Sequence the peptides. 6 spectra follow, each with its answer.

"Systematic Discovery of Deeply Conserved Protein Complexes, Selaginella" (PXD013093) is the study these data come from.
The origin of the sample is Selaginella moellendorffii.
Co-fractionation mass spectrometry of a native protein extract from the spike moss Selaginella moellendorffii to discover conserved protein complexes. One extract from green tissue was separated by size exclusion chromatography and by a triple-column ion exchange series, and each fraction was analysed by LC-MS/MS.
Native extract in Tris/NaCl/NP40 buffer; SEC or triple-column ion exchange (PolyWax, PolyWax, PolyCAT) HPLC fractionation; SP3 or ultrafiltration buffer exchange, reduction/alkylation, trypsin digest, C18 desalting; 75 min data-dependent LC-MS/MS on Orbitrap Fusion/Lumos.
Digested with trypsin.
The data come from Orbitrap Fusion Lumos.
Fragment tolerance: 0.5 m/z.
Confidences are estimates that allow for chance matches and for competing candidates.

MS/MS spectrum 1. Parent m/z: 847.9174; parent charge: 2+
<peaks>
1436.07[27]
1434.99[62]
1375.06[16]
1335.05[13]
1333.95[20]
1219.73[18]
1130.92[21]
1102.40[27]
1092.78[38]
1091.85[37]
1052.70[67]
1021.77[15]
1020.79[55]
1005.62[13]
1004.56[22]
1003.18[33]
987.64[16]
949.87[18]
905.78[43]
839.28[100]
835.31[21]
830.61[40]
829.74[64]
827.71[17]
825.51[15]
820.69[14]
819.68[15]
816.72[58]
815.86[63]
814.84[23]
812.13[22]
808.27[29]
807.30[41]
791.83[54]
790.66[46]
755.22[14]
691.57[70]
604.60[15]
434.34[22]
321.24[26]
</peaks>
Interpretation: IM[+15.9949]TNQADDVGSLISSK [0.99]
Monoisotopic mass: 1693.8193 Da; Matched intensity: 52%
Assignments: y3 321.24, y4 434.34, b5 604.60, y7 691.57, y8 or b7 790.66, y15 2+ 791.83, precursor-H2O 2+ 839.28, y9 905.78, b9-NH3 987.64, b9 1004.56, b9 13C 1005.62, y10 1020.79, y10 13C 1021.77, y11 1091.85, y12 1219.73, y13 1333.95, y13 13C 1335.05, b13 1375.06, y14 1434.99, y14 13C 1436.07

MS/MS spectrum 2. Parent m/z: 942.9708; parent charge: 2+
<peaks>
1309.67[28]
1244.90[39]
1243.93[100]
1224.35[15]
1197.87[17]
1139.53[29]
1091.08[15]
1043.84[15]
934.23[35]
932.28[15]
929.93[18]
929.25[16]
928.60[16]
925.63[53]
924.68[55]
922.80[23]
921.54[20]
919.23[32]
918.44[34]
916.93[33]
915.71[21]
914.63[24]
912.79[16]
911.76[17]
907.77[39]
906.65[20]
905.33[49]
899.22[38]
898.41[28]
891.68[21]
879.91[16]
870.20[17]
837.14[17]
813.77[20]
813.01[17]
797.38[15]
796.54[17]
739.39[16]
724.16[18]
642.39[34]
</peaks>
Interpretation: FLEDHPGGDEVILSATGK [0.90]
Monoisotopic mass: 1883.9265 Da; Matched intensity: 27%
Assignments: b5 642.39, b6 739.39, b7 796.54, y16 2+ 813.01, precursor-H2O 2+ 934.23, y13 1243.93, y13 13C 1244.90, b12 1309.67

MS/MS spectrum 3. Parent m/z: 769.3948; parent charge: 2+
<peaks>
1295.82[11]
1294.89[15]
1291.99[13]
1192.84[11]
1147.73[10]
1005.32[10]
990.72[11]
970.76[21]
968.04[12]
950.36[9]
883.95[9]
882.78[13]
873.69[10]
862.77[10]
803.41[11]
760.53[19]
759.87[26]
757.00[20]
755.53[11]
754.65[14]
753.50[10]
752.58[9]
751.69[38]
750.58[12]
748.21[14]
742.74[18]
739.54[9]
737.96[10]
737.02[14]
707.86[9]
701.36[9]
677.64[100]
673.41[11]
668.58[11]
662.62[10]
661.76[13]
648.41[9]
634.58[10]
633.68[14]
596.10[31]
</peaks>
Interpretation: VFVSDEFDELLPK [0.90]
Monoisotopic mass: 1536.7712 Da; Matched intensity: 29%
Assignments: b6 677.64, precursor-H2O 2+ 760.53, y8 990.72, y10 1192.84, y11 1291.99, b11 1294.89, b11 13C 1295.82

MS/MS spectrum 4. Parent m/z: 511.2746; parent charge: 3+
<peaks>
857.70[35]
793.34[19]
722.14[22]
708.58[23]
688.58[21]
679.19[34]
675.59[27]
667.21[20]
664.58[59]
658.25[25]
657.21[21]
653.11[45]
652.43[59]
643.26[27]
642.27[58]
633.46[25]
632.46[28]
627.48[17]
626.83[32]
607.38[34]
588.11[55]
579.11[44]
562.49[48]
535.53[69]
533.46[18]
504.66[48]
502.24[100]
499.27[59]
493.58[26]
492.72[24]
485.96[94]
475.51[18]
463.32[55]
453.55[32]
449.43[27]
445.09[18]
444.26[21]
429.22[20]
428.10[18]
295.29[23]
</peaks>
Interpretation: AQQTLDSLLVSNSR [0.90]
Monoisotopic mass: 1530.8002 Da; Matched intensity: 27%
Assignments: y4 463.32, b9 2+ 485.96, b10 2+ 535.53, y5 562.49, b11 2+ 579.11, y12 2+ 667.21, y6 675.59, b8 857.70

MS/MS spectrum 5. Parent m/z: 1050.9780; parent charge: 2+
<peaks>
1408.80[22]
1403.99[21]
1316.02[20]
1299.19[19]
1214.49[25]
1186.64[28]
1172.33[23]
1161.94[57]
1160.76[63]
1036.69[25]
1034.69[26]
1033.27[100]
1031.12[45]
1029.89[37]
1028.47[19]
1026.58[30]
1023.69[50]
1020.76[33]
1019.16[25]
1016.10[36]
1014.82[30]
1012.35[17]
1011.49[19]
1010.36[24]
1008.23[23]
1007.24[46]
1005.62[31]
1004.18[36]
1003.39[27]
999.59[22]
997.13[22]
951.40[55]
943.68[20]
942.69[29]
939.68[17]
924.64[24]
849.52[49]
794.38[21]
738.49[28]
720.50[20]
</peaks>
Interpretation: EAPDTANGANPTLEDGGQSTR [0.90]
Monoisotopic mass: 2099.9356 Da; Matched intensity: 23%
Assignments: y7 720.50, b8-H2O 738.49, y16 2+ 794.38, y8 849.52, y19 2+ 951.40, y11 1160.76, y11 13C 1161.94

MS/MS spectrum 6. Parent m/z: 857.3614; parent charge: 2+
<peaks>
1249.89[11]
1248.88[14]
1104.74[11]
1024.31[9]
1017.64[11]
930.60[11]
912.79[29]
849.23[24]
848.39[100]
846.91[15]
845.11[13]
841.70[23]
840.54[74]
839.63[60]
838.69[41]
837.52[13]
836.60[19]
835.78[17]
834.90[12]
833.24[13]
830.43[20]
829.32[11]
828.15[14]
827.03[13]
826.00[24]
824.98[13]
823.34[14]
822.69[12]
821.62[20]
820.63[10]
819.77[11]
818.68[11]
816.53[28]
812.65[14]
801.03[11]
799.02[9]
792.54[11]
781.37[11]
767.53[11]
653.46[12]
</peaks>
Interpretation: TGSGYGSSSYNSGGGYGR [0.90]
Monoisotopic mass: 1712.7027 Da; Matched intensity: 18%
Assignments: y7 653.46, y8 767.53, precursor-H2O 2+ 848.39, y9 930.60, y10 1017.64